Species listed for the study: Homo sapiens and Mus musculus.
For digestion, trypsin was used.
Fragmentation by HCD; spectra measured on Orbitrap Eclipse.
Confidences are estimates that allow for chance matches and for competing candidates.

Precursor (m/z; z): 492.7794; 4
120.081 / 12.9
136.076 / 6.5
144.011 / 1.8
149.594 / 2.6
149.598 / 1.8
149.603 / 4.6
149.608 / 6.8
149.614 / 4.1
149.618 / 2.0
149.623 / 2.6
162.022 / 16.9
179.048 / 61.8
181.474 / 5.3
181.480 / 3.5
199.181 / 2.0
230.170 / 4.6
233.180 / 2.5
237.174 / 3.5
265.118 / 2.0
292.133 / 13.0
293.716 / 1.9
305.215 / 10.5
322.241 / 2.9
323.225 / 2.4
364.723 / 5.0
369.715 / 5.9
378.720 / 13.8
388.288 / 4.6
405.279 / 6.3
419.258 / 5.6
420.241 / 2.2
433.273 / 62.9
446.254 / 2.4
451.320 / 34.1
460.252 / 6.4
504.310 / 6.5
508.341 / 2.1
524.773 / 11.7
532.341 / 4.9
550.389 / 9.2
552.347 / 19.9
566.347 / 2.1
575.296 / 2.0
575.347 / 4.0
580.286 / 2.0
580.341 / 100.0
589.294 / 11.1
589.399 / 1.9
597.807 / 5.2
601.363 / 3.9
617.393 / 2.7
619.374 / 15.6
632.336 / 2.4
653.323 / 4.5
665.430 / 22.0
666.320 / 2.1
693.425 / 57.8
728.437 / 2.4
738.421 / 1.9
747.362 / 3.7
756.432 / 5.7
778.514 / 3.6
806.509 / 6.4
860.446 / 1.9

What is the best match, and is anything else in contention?
(tmtpro)-NISHYEEQLVK(tmtpro)
Certainty: 99%

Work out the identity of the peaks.
451.320 is y1, 619.374 is b3, 378.720 is b4++, 524.773 is b6++, 589.294 is b7++, 305.215 is tag ion, 550.389 is y2, 136.076 is immonium Y, 460.252 is b5++, 369.715 is b4-H2O++, 756.432 is b4, 419.258 is b1, 532.341 is b2, 653.323 is b8++, 601.363 is b3-H2O, 728.437 is a4, 580.286 is b7-H2O++, 738.421 is b4-H2O

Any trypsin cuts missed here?
None.

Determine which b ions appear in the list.
b1, b2, b3, b4, b5, b6, b7 and b8.

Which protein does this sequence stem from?
cAMP-dependent protein kinase type II-alpha regulatory subunit (PRKAR2A, P13861, Homo sapiens), residues 381 to 391 (other genes whose proteins hold it: 1).

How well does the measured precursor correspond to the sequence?
From the calculated m/z, 492.7816, an error of -4.5 ppm follows.